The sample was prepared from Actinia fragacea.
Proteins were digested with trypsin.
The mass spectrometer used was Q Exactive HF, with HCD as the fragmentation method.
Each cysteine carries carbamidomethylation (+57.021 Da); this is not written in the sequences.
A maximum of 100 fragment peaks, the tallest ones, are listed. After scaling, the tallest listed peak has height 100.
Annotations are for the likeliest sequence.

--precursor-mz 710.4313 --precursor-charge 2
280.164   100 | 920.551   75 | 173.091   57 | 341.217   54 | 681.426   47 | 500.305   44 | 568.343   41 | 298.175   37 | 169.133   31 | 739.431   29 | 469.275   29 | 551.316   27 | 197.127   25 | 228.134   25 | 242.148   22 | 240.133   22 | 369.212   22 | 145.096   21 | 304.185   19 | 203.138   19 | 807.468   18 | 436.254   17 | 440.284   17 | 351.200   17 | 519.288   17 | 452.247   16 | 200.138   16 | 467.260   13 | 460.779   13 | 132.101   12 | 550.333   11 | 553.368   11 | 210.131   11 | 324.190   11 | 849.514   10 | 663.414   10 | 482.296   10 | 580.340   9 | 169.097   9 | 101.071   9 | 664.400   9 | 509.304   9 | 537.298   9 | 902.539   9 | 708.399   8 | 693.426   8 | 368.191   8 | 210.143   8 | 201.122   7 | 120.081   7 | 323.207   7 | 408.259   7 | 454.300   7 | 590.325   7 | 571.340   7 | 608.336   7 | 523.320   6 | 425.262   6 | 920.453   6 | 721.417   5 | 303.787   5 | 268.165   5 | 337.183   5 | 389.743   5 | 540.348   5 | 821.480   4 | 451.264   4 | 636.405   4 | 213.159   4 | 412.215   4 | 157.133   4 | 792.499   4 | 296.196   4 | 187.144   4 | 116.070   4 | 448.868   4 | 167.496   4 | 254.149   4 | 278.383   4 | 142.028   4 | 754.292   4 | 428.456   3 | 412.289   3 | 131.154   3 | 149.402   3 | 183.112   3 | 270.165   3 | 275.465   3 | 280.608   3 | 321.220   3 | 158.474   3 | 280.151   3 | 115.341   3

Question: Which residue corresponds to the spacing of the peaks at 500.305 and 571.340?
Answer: The gap amounts to 71.035; the matching residue is alanine (A) at residue mass 71.037.

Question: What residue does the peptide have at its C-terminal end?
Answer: L/I, leucine or isoleucine.

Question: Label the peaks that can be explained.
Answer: a1 at 101.071, y1 at 132.101, TA-28 internal at 145.096, PA internal at 169.097, PV-28 internal at 169.133, TA internal at 173.091, VT-18 internal at 183.112, PV internal at 197.127, a2 at 200.138, VT internal at 201.122, y2 at 203.138, VL internal at 213.159, b2 at 228.134, PAA internal at 240.133, LQ internal at 242.148, APV internal at 268.165, PVT-18 internal at 280.164, PVT internal at 298.175, y3 at 304.185, b3-18 at 323.207, b3-17 at 324.190, PAAP internal at 337.183, b3 at 341.217, APVT internal at 369.212, PAAPV internal at 436.254, VLQV internal at 440.284, b4-18 at 451.264, b4-17 at 452.247, LQVI internal at 454.300, b4 at 469.275, y5-18 at 482.296, y5 at 500.305, PAAPVT internal at 537.298, a5 at 540.348, b5-18 at 550.333, b5-17 at 551.316, b5 at 568.343, y6 at 571.340, b6-18 at 663.414, b6-17 at 664.400, b6 at 681.426, y8-18 at 721.417, y8 at 739.431, b8 at 849.514, b9-18 at 902.539, b9 at 920.551

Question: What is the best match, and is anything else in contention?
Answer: QVLQVIPAAPVTAL
How sure: 99%
Could also be: nothing close

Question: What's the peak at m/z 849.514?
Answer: What appears at m/z 849.514 is b8, namely the first 8 residues (QVLQVIPA), charge 1+.

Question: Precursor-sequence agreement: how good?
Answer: Since the calculated m/z is 710.4321, the error works out to -1.2 ppm.